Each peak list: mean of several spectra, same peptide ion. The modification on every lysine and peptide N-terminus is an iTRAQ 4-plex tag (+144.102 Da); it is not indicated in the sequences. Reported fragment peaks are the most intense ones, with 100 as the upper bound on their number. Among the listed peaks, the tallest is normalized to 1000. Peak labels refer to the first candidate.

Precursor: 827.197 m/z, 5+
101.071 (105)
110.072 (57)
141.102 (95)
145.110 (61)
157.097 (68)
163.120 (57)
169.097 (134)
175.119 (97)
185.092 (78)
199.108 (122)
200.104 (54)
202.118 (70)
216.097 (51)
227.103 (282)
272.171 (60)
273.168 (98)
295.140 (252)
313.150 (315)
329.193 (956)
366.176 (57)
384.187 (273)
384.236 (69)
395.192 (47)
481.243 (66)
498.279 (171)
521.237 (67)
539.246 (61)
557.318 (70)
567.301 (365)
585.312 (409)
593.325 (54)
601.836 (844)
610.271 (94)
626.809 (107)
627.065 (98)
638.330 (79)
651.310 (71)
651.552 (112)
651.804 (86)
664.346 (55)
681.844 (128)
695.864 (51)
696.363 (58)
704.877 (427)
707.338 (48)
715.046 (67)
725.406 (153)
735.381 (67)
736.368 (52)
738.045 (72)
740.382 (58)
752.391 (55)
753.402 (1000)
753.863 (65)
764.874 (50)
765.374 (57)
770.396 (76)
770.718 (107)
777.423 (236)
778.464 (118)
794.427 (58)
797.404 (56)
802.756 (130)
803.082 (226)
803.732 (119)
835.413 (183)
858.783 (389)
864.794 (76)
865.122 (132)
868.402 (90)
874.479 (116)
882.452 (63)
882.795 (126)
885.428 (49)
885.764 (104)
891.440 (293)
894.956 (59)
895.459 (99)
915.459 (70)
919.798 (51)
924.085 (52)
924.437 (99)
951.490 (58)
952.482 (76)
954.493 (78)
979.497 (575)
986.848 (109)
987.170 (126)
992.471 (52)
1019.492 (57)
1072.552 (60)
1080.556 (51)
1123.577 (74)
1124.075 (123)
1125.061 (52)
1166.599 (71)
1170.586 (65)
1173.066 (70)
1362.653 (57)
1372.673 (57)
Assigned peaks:
y(1) +R: 175.12
y(2) +P: 272.17
y(3) +G: 329.19
y(6) +PPD: 638.33
y(7) +R: 794.43
y(11)^2: 601.84
y(13)^2 +HS[Phospho]: 753.86
b(1) +Q: 273.17
b(4) +GPA: 498.28
b(5) +S: 585.31
b(7) +PA: 753.40
b(9) +PE: 979.50
y(11)-NH3^2: 593.33
y(13)-H3PO4^2: 704.88
y(17)-H3PO4^2: 894.96
b(5)-H2O: 567.30
b(7)-NH3: 736.37
a(5): 557.32
a(7): 725.41
a(9): 951.49
internal PA-CO: 141.10
internal SP-CO: 157.10
internal PA: 169.10
internal SP: 185.09
internal PT: 199.11
internal QA: 200.10
internal SQ: 216.10
internal PE: 227.10
internal PSQ-H2O: 295.14
internal PSQ: 313.15
internal PSQA: 384.19
internal PAPE: 395.19
internal PSQAP: 481.24
internal PEPSQ: 539.25
Q immonium: 101.07
H immonium: 110.07
whole tag: 145.11
y(17)-H3PO4^2 M+1: 895.46
Peptide matches:
* QGPASPAPEPSQAPAPPS[Phospho]PTRPAPDHS[Phospho]PPLTRPPDGPR (prob. 0.75)
* QGPASPAPEPSQAPAPPSPT[Phospho]RPAPDHS[Phospho]PPLTRPPDGPR (prob. 0.10)
The site of the modification is ambiguous.

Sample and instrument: Material from Mus musculus was analysed. Fragmentation technique: HCD.